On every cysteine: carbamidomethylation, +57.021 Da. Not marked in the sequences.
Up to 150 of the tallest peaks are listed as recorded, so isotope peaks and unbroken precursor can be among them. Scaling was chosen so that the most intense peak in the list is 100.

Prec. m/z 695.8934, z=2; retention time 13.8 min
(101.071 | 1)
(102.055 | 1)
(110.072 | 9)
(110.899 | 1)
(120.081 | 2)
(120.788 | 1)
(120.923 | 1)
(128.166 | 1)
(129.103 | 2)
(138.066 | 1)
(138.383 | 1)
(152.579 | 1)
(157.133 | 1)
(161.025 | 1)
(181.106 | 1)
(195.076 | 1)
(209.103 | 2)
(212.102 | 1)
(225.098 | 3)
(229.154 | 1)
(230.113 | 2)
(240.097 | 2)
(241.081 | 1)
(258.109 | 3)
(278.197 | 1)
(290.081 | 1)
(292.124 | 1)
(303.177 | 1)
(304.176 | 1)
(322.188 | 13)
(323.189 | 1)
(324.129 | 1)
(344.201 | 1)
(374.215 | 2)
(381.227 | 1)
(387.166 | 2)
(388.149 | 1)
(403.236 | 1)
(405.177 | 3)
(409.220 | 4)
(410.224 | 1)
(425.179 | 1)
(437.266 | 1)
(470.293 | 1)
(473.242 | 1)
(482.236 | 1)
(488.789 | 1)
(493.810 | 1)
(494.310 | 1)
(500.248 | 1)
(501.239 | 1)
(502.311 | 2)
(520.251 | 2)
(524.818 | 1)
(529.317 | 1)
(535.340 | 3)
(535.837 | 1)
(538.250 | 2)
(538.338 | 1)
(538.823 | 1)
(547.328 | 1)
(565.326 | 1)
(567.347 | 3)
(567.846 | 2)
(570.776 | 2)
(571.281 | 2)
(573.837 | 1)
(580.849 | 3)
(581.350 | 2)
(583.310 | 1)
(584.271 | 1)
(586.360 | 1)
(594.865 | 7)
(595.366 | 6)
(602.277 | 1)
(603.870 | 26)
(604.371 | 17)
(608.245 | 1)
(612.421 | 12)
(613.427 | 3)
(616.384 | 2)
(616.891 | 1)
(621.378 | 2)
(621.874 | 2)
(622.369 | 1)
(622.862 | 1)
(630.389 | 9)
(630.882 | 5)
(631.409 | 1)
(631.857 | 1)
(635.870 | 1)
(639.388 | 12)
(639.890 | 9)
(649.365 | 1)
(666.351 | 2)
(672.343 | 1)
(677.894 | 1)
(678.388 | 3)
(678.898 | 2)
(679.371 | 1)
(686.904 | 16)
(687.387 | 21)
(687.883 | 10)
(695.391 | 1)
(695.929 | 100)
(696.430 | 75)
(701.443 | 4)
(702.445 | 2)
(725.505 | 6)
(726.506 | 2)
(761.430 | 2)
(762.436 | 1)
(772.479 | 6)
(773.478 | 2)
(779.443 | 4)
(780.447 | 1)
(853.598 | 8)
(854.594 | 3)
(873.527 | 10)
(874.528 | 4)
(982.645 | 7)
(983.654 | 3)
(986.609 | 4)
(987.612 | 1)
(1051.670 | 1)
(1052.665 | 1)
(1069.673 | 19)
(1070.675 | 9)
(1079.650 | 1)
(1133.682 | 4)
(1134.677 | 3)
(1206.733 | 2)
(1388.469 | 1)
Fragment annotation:
y3	303.177
y4	374.215
y5	502.311
y7	701.443
y8	772.479
y9	873.527
y9(2+)	437.266
y10	986.609
y10(2+)	493.810
y11	1133.682
y11(2+)	567.347
y12(2+)	631.857
b2	258.109
b3	405.177
b11(2+)	622.862
b2-H2O	240.097
b2-NH3	241.081
b3-H2O	387.166
b3-NH3	388.149
b4-H2O	500.248
b4-NH3	501.239
b5-NH3	602.277
b6-H2O	672.343
b12-H2O(2+)	649.365
a1	101.071
a2	230.113
precursor-NH3(2+)	687.387
E immonium	102.055
F immonium	120.081
y10(2+) isotope	494.310
y11(2+) isotope	567.846
precursor-NH3(2+) isotope	687.883
y7 isotope	702.445
y8 isotope	773.478
y9 isotope	874.528
y10 isotope	987.612
y11 isotope	1134.677
Putative peptide: QEFLTAAKKARAG
Confidence: 99%
Other contenders: none found
Modified residues: none
Formula: C61H103N19O18
Monoisotopic mass: 1389.7728 Da
Mass error: -0.4 ppm
Explained intensity: 19%
Cleavages seen: 10 of 12
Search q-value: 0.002
Observed mass: 1389.772 Da
Peptide ends: one end was not made by the enzyme
Order not fixed by the main ion series: A7-K8, A12-G13

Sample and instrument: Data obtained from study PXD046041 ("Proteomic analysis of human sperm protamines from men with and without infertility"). Sample organism: Homo sapiens. Sample conditions: material: sperm; extract: acid-extracted protamines, gel bands of protamine 1 and 2. Proteins were proteolysed with chymotrypsin. The experiment used Orbitrap Fusion Lumos as its mass spectrometer.